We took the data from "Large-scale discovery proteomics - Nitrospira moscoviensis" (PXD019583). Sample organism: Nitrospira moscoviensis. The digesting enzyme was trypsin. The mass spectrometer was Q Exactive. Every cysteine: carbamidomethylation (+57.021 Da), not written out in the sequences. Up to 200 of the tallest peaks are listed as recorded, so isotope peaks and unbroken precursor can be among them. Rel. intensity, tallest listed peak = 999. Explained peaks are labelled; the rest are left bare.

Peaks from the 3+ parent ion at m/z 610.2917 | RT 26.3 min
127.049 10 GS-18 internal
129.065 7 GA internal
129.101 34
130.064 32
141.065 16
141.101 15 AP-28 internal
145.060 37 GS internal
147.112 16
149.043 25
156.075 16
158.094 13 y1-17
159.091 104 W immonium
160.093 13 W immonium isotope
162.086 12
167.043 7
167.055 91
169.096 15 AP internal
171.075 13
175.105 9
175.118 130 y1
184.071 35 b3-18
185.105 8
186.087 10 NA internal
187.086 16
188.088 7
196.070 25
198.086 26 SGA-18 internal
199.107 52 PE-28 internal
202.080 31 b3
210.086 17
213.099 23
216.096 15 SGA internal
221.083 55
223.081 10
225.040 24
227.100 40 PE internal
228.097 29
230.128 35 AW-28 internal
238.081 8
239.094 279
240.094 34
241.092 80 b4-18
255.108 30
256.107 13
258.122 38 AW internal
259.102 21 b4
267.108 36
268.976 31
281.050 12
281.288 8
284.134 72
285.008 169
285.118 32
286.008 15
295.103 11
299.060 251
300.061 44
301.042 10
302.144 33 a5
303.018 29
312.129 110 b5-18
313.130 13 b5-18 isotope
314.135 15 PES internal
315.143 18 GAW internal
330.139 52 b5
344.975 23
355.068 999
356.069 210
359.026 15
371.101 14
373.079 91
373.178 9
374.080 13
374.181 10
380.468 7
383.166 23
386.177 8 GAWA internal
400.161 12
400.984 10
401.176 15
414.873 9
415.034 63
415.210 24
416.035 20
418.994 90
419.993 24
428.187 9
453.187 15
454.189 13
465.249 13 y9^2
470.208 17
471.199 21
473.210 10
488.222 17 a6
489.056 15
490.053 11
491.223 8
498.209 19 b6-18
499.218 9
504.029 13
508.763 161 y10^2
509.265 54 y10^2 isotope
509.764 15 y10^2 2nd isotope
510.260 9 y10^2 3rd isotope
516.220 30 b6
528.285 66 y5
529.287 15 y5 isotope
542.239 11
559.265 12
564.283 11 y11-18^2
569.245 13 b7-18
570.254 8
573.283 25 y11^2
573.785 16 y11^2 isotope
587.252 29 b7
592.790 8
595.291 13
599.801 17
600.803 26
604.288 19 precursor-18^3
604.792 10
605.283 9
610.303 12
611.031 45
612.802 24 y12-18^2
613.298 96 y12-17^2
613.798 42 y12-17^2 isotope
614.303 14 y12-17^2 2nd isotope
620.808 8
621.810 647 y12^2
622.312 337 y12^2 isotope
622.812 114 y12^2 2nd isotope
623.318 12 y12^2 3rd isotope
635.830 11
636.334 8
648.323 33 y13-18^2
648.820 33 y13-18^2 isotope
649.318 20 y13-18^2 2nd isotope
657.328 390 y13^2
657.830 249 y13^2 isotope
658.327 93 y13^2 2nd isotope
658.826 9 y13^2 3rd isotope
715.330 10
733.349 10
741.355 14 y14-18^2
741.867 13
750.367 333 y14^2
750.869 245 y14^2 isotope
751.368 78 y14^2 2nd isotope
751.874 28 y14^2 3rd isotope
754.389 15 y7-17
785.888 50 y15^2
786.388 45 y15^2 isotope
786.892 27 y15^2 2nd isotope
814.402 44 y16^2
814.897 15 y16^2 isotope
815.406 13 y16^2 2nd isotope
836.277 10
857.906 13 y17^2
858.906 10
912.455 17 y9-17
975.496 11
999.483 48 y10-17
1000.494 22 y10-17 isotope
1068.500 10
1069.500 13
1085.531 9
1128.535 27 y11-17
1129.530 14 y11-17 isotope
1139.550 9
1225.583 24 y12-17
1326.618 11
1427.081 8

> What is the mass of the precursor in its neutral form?
The calculation (m/z − 1.00728) × 3 returns 1827.853 Da.

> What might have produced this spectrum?
1. GGSGAWAPESGTSRPNAAR (99%)

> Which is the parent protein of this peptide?
Carbamoyl phosphate synthase small chain (carA, A0A0K2GGG2), residues 170 to 188.

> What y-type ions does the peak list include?
y1, y5, y9, y10, y11, y12, y13, y14, y15, y16 and y17.

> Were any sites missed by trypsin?
Zero.